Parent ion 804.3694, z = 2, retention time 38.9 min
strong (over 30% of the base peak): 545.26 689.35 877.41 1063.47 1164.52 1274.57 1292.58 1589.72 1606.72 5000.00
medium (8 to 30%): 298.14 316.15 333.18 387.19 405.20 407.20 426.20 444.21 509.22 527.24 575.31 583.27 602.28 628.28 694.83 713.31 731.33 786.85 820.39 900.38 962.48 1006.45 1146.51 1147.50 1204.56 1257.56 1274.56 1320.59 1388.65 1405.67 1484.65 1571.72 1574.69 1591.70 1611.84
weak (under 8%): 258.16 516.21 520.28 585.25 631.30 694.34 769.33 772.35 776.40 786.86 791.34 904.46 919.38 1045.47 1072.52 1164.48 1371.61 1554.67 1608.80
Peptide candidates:
- ESLQSGEGMNGLEEK, very strong, 98%
Formula: C64H106N18O28S | Monoisotopic mass: 1606.7145 Da | Matched intensity: 34% | Bonds covered: 7 of 14 | Observed mass: 1606.724 Da | Order taken from the database: E1-S5, G11-L12, E13-K15
Peak assignments:
y3-H2O+ 387.19
y3+ 405.20
b5-H2O+ 527.24
b5+ 545.26
y5+ 575.31
b6-NH3+ 585.25
b6+ 602.28
y6+ 689.35
b7-H2O+ 713.31
b7+ 731.33
y7+ 820.39
y8+ 877.41
b9+ 919.38
y9+ 1006.45
y10-H2O+ 1045.47
y10+ 1063.47
Likely co-fragmented peptide: WVDDQGQQQIEMK, charge 2, m/z 802.87; its peaks: y3+ 407.20, y4+ 520.28, y6+ 776.40, y7+ 904.46, y10+ 1204.56

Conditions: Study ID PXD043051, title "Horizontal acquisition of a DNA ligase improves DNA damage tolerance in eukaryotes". Organism of origin: Adineta vaga. Enzymatic digestion was performed using trypsin. MS used: timsTOF Pro.